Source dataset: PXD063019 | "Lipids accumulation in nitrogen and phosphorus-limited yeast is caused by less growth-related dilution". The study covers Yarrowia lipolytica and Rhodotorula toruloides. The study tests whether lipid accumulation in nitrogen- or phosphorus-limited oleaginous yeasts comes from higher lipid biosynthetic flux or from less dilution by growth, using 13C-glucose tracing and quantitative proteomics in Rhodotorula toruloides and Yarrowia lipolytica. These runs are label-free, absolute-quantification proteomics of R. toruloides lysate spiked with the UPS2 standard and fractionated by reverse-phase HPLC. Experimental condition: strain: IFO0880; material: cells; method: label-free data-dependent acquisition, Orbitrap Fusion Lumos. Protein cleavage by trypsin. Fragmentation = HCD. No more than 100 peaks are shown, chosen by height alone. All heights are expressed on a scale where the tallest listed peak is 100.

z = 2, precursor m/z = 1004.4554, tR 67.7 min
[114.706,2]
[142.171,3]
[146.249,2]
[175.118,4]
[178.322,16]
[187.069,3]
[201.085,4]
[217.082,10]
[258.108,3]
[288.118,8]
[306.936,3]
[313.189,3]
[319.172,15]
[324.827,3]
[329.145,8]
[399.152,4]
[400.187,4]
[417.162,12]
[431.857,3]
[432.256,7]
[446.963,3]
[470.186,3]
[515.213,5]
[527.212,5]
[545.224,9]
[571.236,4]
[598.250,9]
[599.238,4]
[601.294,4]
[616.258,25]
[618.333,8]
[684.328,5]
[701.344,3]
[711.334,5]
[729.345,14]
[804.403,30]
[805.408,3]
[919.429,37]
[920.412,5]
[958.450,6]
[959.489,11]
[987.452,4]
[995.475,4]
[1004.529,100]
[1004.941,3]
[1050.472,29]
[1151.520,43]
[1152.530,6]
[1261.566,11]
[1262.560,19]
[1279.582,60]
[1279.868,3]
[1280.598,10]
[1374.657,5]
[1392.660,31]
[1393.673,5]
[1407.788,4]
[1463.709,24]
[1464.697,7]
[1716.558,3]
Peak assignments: 175.12 = y1 +R | 319.17 = y3 +GS | 432.26 = y4 +L | 618.33 = y5 +W | 804.40 = y7 +GE | 919.43 = y8 +N(deam) | 1050.47 = y9 +M | 1151.52 = y10 +T | 1279.58 = y11 +Q | 1392.66 = y12 +I | 1463.71 = y13 +A | 217.08 = b2 +TD | 288.12 = b3 +A | 417.16 = b4 +E | 545.22 = b5 +Q | 616.26 = b6 +A | 729.35 = b7 +I | 958.45 = b9 +QT | 1261.57 = y11-H2O | 1262.56 = y11-NH3 | 1374.66 = y12-H2O | 399.15 = b4-H2O | 527.21 = b5-H2O | 598.25 = b6-H2O | 599.24 = b6-NH3 | 711.33 = b7-H2O | 701.34 = a7 | 201.09 = internal AE | 258.11 = internal EQ | 313.19 = internal QAI | 329.15 = internal AEQ | 400.19 = internal AEQA | 805.41 = y7 13C | 1152.53 = y10 13C | 1393.67 = y12 13C
Putative peptide: TDAEQAIQTMN(deam)GEWLGSR
Probability correct: 99%
Lower-ranked matches: none close
Calculated monoisotopic mass: 2006.9004 Da
Mass error: -2.1 ppm
Precursor neutral mass: 2006.896 Da
Residues whose order the peaks leave open: T1-D2, G12-E13, G16-S17